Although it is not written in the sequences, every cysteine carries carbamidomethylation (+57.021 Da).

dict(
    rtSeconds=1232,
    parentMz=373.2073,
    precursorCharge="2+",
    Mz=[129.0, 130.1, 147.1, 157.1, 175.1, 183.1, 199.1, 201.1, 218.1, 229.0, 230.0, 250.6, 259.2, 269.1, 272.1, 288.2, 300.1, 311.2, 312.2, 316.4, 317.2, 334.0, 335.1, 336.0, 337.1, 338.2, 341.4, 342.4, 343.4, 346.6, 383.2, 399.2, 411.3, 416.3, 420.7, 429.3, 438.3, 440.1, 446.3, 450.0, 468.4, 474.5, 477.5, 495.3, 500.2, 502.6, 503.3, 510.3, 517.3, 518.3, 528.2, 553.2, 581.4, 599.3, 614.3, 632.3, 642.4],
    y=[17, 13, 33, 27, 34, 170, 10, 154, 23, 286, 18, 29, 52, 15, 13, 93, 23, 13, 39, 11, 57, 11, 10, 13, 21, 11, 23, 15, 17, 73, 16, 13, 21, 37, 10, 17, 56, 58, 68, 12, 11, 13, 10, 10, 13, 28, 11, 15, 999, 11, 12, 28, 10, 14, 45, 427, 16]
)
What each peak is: 147.1 = y1 | 218.1 = y2 | 317.2 = y3 | 446.3 = y4 | 517.3 = y5 | 259.2 = y5^2 | 632.3 = y6 | 229.0 = b2 | 614.3 = y6-H2O | 411.3 = b4-H2O | 201.1 = a2 or y2-NH3 | 518.3 = y5 13C
Best candidate: LDAEVAK
Match confidence: 99%
Formula: C32H56N8O12; Calculated mass: 744.4018 Da; Mass error: -2.3 ppm; Share of listed intensity explained: 66%; Bond coverage: 6 of 6; Measured neutral mass: 744.400 Da; Residues the ladder does not order: none

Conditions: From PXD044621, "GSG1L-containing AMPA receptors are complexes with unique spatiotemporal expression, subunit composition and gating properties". Source organism: Rattus norvegicus. Proteins were subjected to digestion with trypsin. For these measurements the instrument was LTQ Orbitrap Elite. MS2 resolution: low (0.5 m/z tolerance).